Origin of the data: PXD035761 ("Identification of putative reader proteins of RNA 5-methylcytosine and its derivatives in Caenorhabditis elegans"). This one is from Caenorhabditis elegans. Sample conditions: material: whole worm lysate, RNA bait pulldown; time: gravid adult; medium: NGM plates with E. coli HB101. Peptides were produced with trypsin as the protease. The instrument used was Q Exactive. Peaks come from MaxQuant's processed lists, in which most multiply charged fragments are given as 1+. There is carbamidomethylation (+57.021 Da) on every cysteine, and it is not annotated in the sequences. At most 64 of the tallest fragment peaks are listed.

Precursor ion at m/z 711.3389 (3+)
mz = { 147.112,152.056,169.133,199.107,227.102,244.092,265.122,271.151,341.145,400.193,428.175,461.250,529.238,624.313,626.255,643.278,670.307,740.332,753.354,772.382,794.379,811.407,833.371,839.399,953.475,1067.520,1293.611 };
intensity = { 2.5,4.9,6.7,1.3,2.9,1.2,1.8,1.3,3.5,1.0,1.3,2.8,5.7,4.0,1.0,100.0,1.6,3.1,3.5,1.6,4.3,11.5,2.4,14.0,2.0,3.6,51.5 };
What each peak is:
147.11 y1 +K
461.25 y3 +WQ
624.31 y4 +Y
753.35 y5 +E
953.48 y7 +SL
1067.52 y8 +N
1293.61 y10 +PE
271.15 b2 +RN
400.19 b3 +E
529.24 b4 +E
265.12 b4^2+
643.28 b5 +N
740.33 b6 +P
839.40 b7 +V
626.26 b5-NH3
811.41 a7
199.11 PE-CO internal
227.10 PE internal
244.09 NE internal
341.15 ENP internal
428.18 PENS internal
670.31 PENSLE internal
Candidate: RNEENPVPENSLEYWQK
Assignment confidence: 0.99
Matched intensity: 92% | Backbone bonds with an ion: 12 of 16 | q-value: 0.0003 | From protein: Lupus La protein (ssb-1, O01806) | Residues: 90-106 | Neutral mass: 2130.995 Da